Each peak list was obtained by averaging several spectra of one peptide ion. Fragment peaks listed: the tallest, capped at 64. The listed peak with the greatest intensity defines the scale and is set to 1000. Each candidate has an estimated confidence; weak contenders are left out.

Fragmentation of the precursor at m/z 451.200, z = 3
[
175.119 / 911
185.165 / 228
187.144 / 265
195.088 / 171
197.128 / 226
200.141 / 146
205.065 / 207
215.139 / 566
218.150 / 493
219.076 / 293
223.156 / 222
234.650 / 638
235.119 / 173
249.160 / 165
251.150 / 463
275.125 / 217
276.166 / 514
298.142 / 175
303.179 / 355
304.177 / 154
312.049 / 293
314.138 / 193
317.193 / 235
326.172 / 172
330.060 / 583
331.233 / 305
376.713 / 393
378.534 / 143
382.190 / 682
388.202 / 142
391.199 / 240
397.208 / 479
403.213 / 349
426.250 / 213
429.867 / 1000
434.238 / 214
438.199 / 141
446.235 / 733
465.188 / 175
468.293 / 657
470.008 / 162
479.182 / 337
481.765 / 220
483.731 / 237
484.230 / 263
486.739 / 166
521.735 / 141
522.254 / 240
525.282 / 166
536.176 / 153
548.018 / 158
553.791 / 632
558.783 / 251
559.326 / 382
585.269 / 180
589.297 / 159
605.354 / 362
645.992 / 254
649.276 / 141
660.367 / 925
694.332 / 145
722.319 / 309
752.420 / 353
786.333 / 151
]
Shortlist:
* M[+15.9949]GS[+79.9663]EVFHHLAK (confidence 99%)
Modifications: oxidation on M1 and phosphorylation on S3 | Formula: C56H87N16O19PS | Share of listed intensity explained: 31% | Cleavages seen: 7 of 10 | Taxon: Escherichia coli
Annotation:
ion	m/z
precursor-CH4SO+++	429.867
y4	468.293
y4++	234.650
y10-H3PO4++	553.791
y2	218.150
y6++	376.713
y5	605.354
y5++	303.179
y6	752.420
y3	331.233
y8-H2O++	481.765
y7++	426.250
b2	205.065
y9-H3PO4++	525.282
b5-CH4SO	536.176
y2-H2O	200.141

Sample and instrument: The sample material stems from Escherichia coli. MS2 fragmentation method: HCD.